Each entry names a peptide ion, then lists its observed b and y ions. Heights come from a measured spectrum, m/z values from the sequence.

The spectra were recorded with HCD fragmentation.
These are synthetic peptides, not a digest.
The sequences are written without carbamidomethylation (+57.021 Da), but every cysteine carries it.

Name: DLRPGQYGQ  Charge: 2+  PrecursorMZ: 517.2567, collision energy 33
147.076 : 999 y1
385.219 : 368 b3
667.352 : 315 b6
204.098 : 299 y2
887.437 : 154 b8
649.294 : 128 y6
830.416 : 127 b7
367.161 : 66 y3
444.222 : 63 b8^2
334.180 : 62 b6^2
229.118 : 56 b2
805.395 : 54 y7
415.711 : 36 b7^2
539.294 : 33 b5
403.201 : 13 y7^2
270.150 : 7 b5^2

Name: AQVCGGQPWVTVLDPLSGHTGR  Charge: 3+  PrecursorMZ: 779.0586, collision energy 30
824.437 : 999 y8
200.103 : 637 b2
939.464 : 370 y9
1052.548 : 341 y10
1252.664 : 276 y12
817.936 : 232 y15^2
412.722 : 189 y8^2
299.171 : 171 b3
614.300 : 168 y6
701.304 : 139 b7
1151.617 : 125 y11
1634.865 : 108 y15
527.268 : 59 y5
175.119 : 53 y1
1351.733 : 49 y13
470.236 : 32 y9^2
232.140 : 28 y2

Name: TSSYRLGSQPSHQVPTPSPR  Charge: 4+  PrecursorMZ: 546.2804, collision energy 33
654.357 : 999 y6
456.257 : 537 y4
665.345 : 511 y18^3
694.356 : 281 y19^3
189.087 : 206 b2
715.345 : 179 b13^2
753.425 : 176 y7
636.334 : 137 y17^3
764.879 : 122 b14^2
765.389 : 112 b7
228.632 : 111 y4^2
881.484 : 91 y8
651.315 : 90 b12^2
601.817 : 82 y11^2
327.682 : 82 y6^2
509.775 : 80 y9^2
272.172 : 54 y2
359.204 : 47 y3
980.480 : 40 b9
477.232 : 37 b13^3
175.119 : 34 y1
852.421 : 23 b8
1018.543 : 18 y9
1164.564 : 18 b11
737.873 : 16 y14^2
582.786 : 16 b11^2
595.283 : 15 b5
553.291 : 14 y10^2
539.270 : 13 b10^2
473.244 : 12 y13^3
492.251 : 10 y14^3
434.546 : 10 b12^3
490.743 : 7 b9^2

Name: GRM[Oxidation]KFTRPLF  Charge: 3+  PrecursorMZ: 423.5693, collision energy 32
633.372 : 999 y5
166.086 : 619 y1
780.440 : 350 y6
552.311 : 201 b9^2
532.324 : 183 y4
489.260 : 170 b4
214.130 : 142 b2
376.223 : 92 y3
447.242 : 77 b7^2
318.668 : 64 b5^2
361.165 : 61 b3
495.769 : 54 b8^2
454.771 : 25 y7^2
245.134 : 25 b4^2
390.724 : 16 y6^2
908.535 : 14 y7

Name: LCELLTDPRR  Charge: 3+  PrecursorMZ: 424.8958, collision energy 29
214.640 : 999 y3^2
580.298 : 556 y9^2
500.283 : 471 y8^2
428.273 : 253 y3
435.761 : 175 y7^2
403.165 : 168 b3
175.119 : 112 y1
274.122 : 103 b2
516.249 : 65 b4
379.219 : 65 y6^2
644.347 : 26 y5
322.677 : 22 y5^2
757.432 : 18 y6
543.300 : 15 y4
870.516 : 6 y7
166.114 : 5 y2^2
629.333 : 4 b5
845.407 : 3 b7

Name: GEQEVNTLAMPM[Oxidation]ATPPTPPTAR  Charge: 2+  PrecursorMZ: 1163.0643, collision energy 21
1252.635 : 999 y12
836.462 : 854 y8
1073.493 : 498 b10
541.309 : 305 y5
942.453 : 282 b9
1489.666 : 271 b14
1454.713 : 256 y14
1383.676 : 254 y13
871.416 : 179 b8
543.241 : 89 b5
937.510 : 83 y9
1567.797 : 66 y15
758.332 : 63 b7
1784.819 : 63 b17
1782.888 : 63 y17
175.119 : 50 y1
444.173 : 48 b4
1008.547 : 34 y10
657.284 : 32 b6
891.948 : 32 y17^2
1668.845 : 31 y16
1134.554 : 26 y21^2
1388.618 : 23 b13
739.410 : 16 y7

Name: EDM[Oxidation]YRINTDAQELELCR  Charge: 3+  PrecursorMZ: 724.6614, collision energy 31
690.360 : 999 y5
819.403 : 898 y6
577.276 : 797 y4
448.234 : 452 y3
947.461 : 347 y7
335.150 : 198 y2
175.119 : 172 y1
1154.478 : 171 b9
1018.499 : 171 y8
1225.515 : 130 b10
824.361 : 92 b6
1133.526 : 63 y9
577.743 : 59 b9^2
392.112 : 52 b3

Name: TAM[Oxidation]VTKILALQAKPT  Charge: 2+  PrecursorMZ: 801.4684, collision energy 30
217.118 : 999 y2
945.544 : 276 b9
320.127 : 255 b3
1058.628 : 239 b10
761.423 : 212 b7
345.213 : 172 y3
874.507 : 167 b8
419.196 : 160 b4
1186.686 : 154 b11
593.847 : 125 b11^2
741.939 : 124 b14^2
520.244 : 119 b5
954.598 : 94 y9
841.514 : 91 y8
1183.741 : 84 y11
1385.818 : 83 b13
629.365 : 81 b12^2
173.092 : 78 b2
529.818 : 75 b10^2
715.426 : 72 y13^2
728.430 : 72 y7
416.250 : 71 y4
544.309 : 68 y5
1082.693 : 68 y10
657.393 : 61 y6
473.276 : 60 b9^2
750.945 : 51 y14^2
648.339 : 50 b6
1282.809 : 45 y12
693.413 : 31 b13^2
120.066 : 21 y1

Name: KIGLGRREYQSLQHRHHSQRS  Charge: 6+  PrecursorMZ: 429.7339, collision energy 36
477.242 : 999 y4
522.763 : 660 y8^2
307.654 : 524 y5^2
390.210 : 450 y3
586.793 : 370 y9^2
429.226 : 194 y10^3
454.234 : 184 y7^2
458.236 : 164 y11^3
614.300 : 101 y5
376.183 : 101 y6^2
239.124 : 95 y4^2
686.851 : 91 y11^2
643.335 : 86 y10^2
106.050 : 79 y1
348.845 : 76 y8^3
262.151 : 74 y2
751.359 : 70 y6
644.860 : 49 b11^2
556.309 : 38 b14^3
608.343 : 35 b15^3
299.208 : 21 b3
391.531 : 17 y9^3

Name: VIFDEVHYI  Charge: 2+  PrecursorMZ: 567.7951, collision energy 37
432.224 : 999 y3
213.160 : 480 b2
132.102 : 269 y1
295.165 : 257 y2
922.430 : 245 y7
531.293 : 108 y4
660.335 : 98 y5
266.150 : 67 y4^2
1035.515 : 31 y8
604.298 : 28 b5

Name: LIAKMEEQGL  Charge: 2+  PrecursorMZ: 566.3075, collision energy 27
905.440 : 999 y8
227.175 : 377 b2
189.123 : 340 y2
132.102 : 246 y1
943.492 : 219 b8
1000.513 : 213 b9
815.433 : 169 b7
1018.524 : 129 y9
686.391 : 107 b6
500.760 : 92 b9^2
834.403 : 88 y7
317.182 : 64 y3
472.250 : 60 b8^2
298.213 : 43 b3

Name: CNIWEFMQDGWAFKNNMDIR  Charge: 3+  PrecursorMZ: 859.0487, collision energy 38
288.203 : 999 y2
275.081 : 921 b2
1108.557 : 284 y9
388.165 : 281 b3
175.119 : 255 y1
762.356 : 243 y6
1037.520 : 232 y8
890.451 : 194 y7
1351.658 : 145 y11
1466.685 : 81 y12
648.313 : 78 y5
1294.636 : 49 y10
534.270 : 39 y4
676.332 : 33 y11^2
574.244 : 22 b4
863.395 : 19 y14^2
403.230 : 19 y3
703.287 : 19 b5
445.729 : 11 y7^2